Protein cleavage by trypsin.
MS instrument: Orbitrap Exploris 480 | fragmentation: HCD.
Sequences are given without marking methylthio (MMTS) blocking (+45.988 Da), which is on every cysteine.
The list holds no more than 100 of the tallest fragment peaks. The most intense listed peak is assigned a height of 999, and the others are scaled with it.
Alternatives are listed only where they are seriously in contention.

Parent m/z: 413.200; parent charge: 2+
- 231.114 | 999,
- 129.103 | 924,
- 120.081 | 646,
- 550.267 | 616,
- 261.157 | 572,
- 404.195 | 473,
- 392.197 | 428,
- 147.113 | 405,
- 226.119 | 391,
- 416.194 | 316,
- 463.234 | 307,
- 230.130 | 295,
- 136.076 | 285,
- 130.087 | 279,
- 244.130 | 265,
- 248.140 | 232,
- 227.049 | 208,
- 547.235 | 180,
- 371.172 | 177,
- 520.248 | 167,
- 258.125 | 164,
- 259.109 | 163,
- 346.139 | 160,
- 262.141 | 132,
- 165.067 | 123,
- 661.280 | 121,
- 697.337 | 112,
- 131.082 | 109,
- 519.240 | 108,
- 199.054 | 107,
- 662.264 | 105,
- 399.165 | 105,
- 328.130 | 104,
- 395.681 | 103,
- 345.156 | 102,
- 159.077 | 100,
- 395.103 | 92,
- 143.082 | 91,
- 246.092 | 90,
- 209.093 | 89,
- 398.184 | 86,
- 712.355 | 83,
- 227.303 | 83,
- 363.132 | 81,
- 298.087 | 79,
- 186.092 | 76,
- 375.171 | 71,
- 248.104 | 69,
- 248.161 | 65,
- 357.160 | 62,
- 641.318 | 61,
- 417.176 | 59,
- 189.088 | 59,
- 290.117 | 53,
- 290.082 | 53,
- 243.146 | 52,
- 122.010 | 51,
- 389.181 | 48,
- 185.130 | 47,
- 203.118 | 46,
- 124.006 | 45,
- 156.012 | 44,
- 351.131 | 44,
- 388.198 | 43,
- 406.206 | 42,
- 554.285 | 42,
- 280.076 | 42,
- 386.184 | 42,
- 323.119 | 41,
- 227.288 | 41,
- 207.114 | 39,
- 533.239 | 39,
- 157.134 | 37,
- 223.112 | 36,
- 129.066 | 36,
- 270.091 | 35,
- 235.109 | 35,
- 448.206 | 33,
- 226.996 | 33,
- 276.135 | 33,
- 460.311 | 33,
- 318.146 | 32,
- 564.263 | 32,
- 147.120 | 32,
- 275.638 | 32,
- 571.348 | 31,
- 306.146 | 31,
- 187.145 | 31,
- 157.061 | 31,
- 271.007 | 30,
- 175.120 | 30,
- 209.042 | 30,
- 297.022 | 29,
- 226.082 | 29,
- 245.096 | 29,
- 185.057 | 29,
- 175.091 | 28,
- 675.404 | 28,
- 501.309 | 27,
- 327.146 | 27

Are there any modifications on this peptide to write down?
No, there is none to report.

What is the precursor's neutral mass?
From (m/z − 1.00728) × 2 we get 824.385 Da.

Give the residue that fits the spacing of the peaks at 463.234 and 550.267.
The spacing of 87.033 matches serine (S), whose residue mass is 87.032.

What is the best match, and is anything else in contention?
QFSAMNK (99%)

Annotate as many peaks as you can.
  120.081 F immonium
  129.103 y1-H2O
  130.087 y1-NH3
  131.082 internal-SA-CO
  147.113 y1
  159.077 internal-SA
  207.114 internal-FS-CO
  235.109 internal-FS
  243.146 y2-H2O
  244.130 y2-NH3
  246.092 internal-MN
  248.140 a2
  258.125 b2-H2O
  259.109 b2-NH3
  261.157 y2
  275.638 y5²⁺
  276.135 b2
  290.117 internal-SAM
  306.146 internal-FSA
  345.156 b3-H2O
  346.139 b3-NH3
  375.171 y3-NH3
  392.197 y3
  404.195 prec-H2O²⁺
  416.194 b4-H2O
  417.176 b4-NH3
  463.234 y4
  533.239 y5-NH3
  547.235 b5-H2O
  550.267 y5
  661.280 b6-H2O
  662.264 b6-NH3
  697.337 y6

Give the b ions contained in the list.
b2.